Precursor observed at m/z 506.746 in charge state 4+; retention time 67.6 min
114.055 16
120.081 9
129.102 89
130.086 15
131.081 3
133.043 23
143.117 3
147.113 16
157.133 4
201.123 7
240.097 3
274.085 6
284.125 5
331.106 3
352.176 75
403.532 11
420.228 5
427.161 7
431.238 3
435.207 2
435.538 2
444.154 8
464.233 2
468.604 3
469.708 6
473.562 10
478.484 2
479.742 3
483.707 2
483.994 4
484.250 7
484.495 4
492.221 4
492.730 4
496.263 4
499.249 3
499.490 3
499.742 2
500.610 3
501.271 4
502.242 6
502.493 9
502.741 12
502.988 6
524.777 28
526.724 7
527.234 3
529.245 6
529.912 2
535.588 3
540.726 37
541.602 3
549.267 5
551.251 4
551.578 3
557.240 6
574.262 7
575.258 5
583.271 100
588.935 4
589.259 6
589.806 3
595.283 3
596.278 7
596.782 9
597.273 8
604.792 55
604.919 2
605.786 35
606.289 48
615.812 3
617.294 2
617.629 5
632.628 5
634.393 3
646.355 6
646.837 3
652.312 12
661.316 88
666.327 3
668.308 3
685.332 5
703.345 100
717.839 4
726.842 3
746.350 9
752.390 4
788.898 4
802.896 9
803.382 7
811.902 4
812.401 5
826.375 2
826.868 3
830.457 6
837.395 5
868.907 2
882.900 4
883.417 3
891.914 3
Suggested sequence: AC[Carbamidomethyl]GLVAS[Phospho]NLNLKPGEC[Carbamidomethyl]LK
ID confidence: 65%
Alternatives: -
Assigned peaks:
- 703.345: y_6
- 129.102: y_1-H2O
- 661.316: b_12^2+
- 352.176: y_6^2+
- 606.289: y_5
- 133.043: imm(C(cam))
- 147.113: y_1
- 130.086: y_1-NH3
- 502.741: precursor-NH3^4+ iso1
- 652.312: b_12-H2O^2+
- 502.493: precursor-NH3^4+
- 802.896: y_14-H2O^2+
- 444.154: int PGEC[Carbamidomethyl]
- 803.382: y_14-NH3^2+
- 502.242: precursor-H2O^4+
- 589.259: y_5-NH3
- 502.988: precursor-NH3^4+ iso2
- 557.240: int PGEC[Carbamidomethyl]L
- 549.267: y_4
- 420.228: y_3
- 284.125: int PGE
- 812.401: y_14^2+ iso1
- 685.332: y_6-H2O
- 717.839: y_12-H2O^2+
- 811.902: y_14^2+
- 882.900: b_16^2+
- 541.602: y_14^3+
- 726.842: y_12^2+

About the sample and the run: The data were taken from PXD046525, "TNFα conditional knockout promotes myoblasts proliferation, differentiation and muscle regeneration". Sample from Mus musculus. Recorded for this sample: material: primary myoblasts; genotype: floxed control (Tnf flox); time: 2 days differentiation; extract: cytoplasmic protein fraction. Enzyme: trypsin. Instrument and fragmentation method: Orbitrap Exploris 480, HCD.